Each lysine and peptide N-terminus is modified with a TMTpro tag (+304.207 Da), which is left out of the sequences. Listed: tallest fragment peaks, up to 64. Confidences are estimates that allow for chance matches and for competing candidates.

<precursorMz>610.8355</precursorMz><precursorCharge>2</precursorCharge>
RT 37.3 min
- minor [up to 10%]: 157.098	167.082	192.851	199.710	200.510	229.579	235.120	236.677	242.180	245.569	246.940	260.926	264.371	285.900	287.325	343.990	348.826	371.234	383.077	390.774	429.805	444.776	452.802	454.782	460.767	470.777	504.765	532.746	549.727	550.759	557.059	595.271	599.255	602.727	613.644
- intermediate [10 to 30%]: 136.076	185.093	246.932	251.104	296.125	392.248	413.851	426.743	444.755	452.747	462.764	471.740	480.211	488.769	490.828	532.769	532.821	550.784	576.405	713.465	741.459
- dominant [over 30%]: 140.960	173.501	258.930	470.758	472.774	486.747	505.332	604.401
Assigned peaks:
* 604.401 = b3
* 505.332 = b2
* 392.248 = b1
* 480.211 = y4
* 136.076 = immonium Y
* 713.465 = a4
* 296.125 = y2
* 741.459 = b4
* 576.405 = a3
* 371.234 = b4(2+)
* 599.255 = y5-H2O
Candidate: SIVHPSYN 90%
Molecular formula: C49[13C]7H86N12[15N]2O16
Monoisotopic mass: 1219.6522 Da
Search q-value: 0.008
Taxon: Bos taurus
Order not shown by the fragments: P5-S6, Y7-N8

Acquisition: Taxon: Mus musculus. Recorded for this sample: material: CD8+ T cells. The proteins were cleaved with trypsin. Spectra were recorded on Orbitrap Fusion using HCD fragmentation.